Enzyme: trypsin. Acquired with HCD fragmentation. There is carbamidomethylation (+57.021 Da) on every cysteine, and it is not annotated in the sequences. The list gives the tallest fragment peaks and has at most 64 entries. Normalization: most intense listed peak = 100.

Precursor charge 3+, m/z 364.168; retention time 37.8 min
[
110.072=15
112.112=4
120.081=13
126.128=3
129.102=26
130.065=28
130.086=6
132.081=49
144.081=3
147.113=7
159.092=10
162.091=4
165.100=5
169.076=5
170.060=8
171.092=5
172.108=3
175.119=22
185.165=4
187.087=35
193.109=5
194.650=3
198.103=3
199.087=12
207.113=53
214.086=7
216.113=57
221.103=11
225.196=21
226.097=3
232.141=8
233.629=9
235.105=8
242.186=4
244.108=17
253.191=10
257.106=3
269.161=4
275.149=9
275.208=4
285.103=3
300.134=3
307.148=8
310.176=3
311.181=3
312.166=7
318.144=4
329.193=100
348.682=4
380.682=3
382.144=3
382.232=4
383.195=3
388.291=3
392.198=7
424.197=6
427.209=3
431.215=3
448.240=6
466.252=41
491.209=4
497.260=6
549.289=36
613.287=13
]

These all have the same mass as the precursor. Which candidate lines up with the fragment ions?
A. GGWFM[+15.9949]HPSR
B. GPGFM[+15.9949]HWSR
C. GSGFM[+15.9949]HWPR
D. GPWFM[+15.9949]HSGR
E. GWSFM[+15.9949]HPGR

Answer: E
The b and y ions that match come to 1 for A, 1 for B, 1 for C, 2 for D and 11 for E.

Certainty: 0.99
Annotation:
110.07 imm H
120.08 imm F
159.09 imm W
165.10 y3 2+
175.12 y1
207.11 SF-CO internal
216.11 a2
226.10 b2-H2O
232.14 y2
233.63 y4 2+
235.11 SF internal
244.11 b2
257.11 M[+15.9949]H-CO internal
275.15 y5-CH4SO 2+
285.10 M[+15.9949]H internal
307.15 y5 2+
311.18 y3-H2O
312.17 y3-NH3
329.19 y3
348.68 y6-CH4SO 2+
380.68 y6 2+
382.14 SFM[+15.9949] internal
392.20 y7-CH4SO 2+
424.20 y7 2+
448.24 y4-H2O
466.25 y4
549.29 y5-CH4SO
613.29 y5